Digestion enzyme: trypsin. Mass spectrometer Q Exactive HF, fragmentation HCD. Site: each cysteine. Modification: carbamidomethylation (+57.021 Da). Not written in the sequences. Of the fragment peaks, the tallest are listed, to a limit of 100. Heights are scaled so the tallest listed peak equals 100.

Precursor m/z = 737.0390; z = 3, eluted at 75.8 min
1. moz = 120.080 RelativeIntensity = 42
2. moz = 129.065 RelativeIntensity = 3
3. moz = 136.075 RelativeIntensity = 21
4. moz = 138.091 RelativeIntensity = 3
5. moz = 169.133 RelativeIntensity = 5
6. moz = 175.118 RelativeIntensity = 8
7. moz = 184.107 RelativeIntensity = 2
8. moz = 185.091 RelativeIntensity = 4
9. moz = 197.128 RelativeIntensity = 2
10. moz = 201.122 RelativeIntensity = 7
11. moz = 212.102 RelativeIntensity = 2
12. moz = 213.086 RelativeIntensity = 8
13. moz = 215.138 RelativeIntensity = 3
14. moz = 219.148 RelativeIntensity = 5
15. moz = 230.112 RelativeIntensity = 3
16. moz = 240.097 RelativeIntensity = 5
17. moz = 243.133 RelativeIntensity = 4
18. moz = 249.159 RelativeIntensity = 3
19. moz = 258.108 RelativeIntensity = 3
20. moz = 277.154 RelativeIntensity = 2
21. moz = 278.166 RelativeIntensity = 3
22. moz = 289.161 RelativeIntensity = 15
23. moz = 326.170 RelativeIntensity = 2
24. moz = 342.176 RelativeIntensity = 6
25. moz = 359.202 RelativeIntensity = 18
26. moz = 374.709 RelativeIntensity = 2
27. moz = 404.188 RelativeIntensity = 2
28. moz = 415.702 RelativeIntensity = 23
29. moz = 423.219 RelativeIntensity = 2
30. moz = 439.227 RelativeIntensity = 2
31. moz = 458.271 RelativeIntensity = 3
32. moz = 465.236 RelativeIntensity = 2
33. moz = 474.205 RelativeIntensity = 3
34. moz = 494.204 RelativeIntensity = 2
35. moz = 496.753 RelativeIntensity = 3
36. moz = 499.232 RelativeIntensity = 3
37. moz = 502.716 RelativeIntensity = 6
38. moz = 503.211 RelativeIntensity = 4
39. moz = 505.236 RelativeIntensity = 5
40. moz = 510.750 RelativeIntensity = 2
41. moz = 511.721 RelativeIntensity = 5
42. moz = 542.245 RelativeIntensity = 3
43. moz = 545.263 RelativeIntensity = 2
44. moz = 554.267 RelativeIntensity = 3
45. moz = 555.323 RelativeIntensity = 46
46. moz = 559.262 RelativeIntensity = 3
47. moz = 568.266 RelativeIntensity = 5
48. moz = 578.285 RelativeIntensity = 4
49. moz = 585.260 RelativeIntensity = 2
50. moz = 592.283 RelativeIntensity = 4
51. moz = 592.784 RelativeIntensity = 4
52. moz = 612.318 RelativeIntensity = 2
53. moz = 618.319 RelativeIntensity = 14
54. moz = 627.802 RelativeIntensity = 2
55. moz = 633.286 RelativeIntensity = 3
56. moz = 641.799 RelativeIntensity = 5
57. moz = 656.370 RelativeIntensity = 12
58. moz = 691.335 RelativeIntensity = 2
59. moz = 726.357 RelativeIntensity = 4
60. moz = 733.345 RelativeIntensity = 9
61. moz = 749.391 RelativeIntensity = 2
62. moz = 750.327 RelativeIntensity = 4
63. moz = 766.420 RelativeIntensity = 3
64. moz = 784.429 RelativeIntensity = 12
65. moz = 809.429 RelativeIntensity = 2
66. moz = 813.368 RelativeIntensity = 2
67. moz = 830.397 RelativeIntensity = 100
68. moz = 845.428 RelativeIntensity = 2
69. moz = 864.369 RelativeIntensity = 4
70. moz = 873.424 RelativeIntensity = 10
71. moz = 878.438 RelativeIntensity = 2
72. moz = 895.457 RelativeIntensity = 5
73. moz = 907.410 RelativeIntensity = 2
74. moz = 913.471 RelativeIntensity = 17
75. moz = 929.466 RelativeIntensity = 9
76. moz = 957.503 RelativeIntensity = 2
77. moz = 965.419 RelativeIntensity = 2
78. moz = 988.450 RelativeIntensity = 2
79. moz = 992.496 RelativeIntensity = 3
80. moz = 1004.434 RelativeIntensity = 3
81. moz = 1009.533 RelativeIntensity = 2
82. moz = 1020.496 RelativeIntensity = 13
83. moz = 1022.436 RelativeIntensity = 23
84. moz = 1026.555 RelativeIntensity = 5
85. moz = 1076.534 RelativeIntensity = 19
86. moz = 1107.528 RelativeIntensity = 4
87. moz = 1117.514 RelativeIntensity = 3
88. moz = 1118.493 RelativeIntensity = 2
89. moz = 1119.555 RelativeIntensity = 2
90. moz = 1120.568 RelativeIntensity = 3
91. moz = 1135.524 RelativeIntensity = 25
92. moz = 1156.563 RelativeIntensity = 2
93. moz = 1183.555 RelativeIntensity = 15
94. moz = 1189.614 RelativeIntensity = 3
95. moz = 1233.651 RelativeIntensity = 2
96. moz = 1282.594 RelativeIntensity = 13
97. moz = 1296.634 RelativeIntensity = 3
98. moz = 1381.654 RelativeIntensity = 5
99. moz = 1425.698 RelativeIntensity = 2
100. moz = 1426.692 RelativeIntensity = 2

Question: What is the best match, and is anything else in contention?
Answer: ITM[Oxidation]HLNFFYIEQTPVPSR
Est. probability: 0.99

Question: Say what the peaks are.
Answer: y1+ +R = 175.118 | y3+ +PS = 359.202 | y4+ +V = 458.271 | y5+ +P = 555.323 | y5++ = 278.166 | y6+ +T = 656.370 | y7+ +Q = 784.429 | y8+ +E = 913.471 | y9+ +I = 1026.555 | y10+ +Y = 1189.614 | b2+ +IT = 215.138 | b4+ +M[Oxidation]H = 499.232 | b5+ +L = 612.318 | b6+ +N = 726.357 | b7+ +F = 873.424 | b8+ +F = 1020.496 | b8++ = 510.750 | b9+ +Y = 1183.555 | b9++ = 592.283 | b10+ +I = 1296.634 | y3-NH3+ = 342.176 | y7-H2O+ = 766.420 | y8-H2O+ = 895.457 | y9-NH3+ = 1009.533 | b2-H2O+ = 197.128 | b7-CH4SO+ = 809.429 | b9-CH4SO+ = 1119.555 | a7+ = 845.428 | a8+ = 992.496 | imm F = 120.080 | imm Y = 136.075 | b9++ iso1 = 592.784 | b9-CH4SO+ iso1 = 1120.568

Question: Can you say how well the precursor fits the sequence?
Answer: Error -3.9 ppm vs. calculated m/z 737.0419.

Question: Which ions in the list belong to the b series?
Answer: b2, b4, b5, b6, b7, b8, b9 and b10.

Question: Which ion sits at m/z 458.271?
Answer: The signal at m/z 458.271 corresponds to y4+, namely the last 4 residues (VPSR), charge 1+.